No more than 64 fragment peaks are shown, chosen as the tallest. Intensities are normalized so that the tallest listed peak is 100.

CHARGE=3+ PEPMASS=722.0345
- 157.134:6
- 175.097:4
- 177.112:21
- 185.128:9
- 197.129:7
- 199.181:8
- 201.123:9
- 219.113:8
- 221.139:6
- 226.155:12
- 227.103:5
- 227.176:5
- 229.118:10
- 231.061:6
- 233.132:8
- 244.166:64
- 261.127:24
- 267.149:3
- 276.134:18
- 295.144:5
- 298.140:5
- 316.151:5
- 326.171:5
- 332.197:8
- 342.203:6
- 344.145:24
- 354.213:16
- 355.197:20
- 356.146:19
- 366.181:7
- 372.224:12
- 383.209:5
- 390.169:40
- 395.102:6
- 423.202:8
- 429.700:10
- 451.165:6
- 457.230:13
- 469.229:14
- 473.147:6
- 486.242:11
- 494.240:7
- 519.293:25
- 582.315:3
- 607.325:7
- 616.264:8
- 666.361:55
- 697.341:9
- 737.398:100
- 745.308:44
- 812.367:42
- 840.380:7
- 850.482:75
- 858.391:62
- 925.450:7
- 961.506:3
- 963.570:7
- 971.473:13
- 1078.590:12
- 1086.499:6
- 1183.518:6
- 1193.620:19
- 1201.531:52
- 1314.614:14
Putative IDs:
* M[+15.9949]LEPEELLDDIIAFFQPK, probability 99%
Modified residues: oxidation on M1 | Formula: C100H154N20O31S | Calculated mass: 2163.0810 Da | Precursor mass error: +0.3 ppm | Intensity explained: 87% | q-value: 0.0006 | Order not fixed by the main ion series: M1-L2, P4-E5, P17-K18
Assignments: y(6) at 737.40; y(7) at 850.48; y(2) at 244.17; b(7) at 858.39; y(5) at 666.36; b(10) at 1201.53; b(6) at 745.31; b(3) at 390.17; y(4) at 519.29; b(2) at 261.13; internal LDD at 344.15; y(3)-17 at 355.20; internal EPE at 356.15; y(10) at 1193.62; internal FQ at 276.13; y(3)-18 at 354.21; internal LEPE at 469.23; b(11) at 1314.61; b(8) at 971.47; internal LLDD at 457.23; y(2)-18 at 226.16; y(9) at 1078.59; y(3) at 372.22; internal LD at 229.12; internal PEELLD at 697.34; internal LD-28 at 201.12; internal IA at 185.13; internal AF at 219.11; internal FFQ at 423.20; internal LL-28 at 199.18; b(5) at 616.26; internal IAF at 332.20; a(2) at 233.13; internal AFF at 366.18; b(7)-18 at 840.38; b(2)-64 at 197.13; internal AFFQ at 494.24; y(8) at 963.57; internal IA-28 at 157.13; internal DD at 231.06; b(9) at 1086.50; b(10)-18 at 1183.52; internal LLD at 342.20; b(3)-64 at 326.17; internal EP at 227.10; internal FF at 295.14; internal LL at 227.18; internal FF-28 at 267.15; internal PEELL at 582.32

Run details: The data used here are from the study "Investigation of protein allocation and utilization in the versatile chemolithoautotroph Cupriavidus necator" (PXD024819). The analysed material came from Cupriavidus necator H16. Digestion was done with trypsin. The fragmentation method was HCD, and the measurements were made on Q Exactive HF.